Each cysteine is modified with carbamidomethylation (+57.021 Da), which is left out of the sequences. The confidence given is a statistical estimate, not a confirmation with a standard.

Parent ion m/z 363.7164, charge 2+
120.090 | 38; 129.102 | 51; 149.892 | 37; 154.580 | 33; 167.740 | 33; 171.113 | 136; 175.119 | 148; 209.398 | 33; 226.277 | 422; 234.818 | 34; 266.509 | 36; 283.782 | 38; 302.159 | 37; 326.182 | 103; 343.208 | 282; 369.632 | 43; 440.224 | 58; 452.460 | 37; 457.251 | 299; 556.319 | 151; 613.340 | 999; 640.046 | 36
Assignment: IGVNPAR
Confidence: almost certain, 99%
Other possibilities: none
Modifications: none
Molecular formula: C31H55N11O9
Error: -0.2 ppm
Matched intensity: 71%
From protein: Glycine--tRNA ligase (CHLRE_05g233800v5, A0A2K3DRT1)
Protein positions: 379-385
Taxon: Chlamydomonas reinhardtii
Observed mass: 725.418 Da
Order taken from the database: P5-A6
Peak identities:
* 171.113 = b2
* 175.119 = y1
* 326.182 = y3-NH3
* 343.208 = y3
* 440.224 = y4-NH3
* 457.251 = y4
* 556.319 = y5
* 613.340 = y6

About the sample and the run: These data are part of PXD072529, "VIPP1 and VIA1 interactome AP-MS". The study covers Synechocystis sp. PCC 6803 and Chlamydomonas reinhardtii. The sample: extract: co-immunoprecipitation eluate, in-gel trypsin digest. Digestion enzyme: trypsin. Fragmentation was carried out by HCD.